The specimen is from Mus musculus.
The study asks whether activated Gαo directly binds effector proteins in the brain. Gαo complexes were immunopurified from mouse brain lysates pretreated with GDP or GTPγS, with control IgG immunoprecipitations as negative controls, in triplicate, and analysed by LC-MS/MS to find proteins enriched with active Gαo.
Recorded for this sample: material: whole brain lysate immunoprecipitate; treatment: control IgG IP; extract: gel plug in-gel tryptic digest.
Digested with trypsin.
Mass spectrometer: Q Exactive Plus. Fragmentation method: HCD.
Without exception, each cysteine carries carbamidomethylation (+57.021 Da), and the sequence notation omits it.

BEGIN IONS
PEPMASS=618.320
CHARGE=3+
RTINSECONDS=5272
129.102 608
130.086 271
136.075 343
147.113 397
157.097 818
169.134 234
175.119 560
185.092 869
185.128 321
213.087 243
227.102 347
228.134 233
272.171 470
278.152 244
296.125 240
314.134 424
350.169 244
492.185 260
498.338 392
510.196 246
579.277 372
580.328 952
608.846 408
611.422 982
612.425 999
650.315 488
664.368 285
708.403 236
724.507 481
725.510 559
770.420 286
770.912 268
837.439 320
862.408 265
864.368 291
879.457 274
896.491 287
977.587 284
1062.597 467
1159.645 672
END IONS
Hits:
1. SPEPDPAPPKETLTFAR 0.99
Mods: none
Calculated monoisotopic mass: 1851.9367 Da
Explained intensity: 36%
Protein match: Centrosomal protein of 170 kDa protein B (Cep170b, Q80U49)
Protein positions: 843-859
Protein's organism: Mus musculus
Order not shown by the fragments: S1-P2, P4-D5, P6-A7, P9-K10, T12-A16
Explained peaks:
580.328,y10++
185.092,b2
157.097,a2
1159.645,y10
175.119,y1
1062.597,y9
314.134,b3
837.439,y7
770.420,y14++
664.368,y12++
296.125,b3-H2O
708.403,y6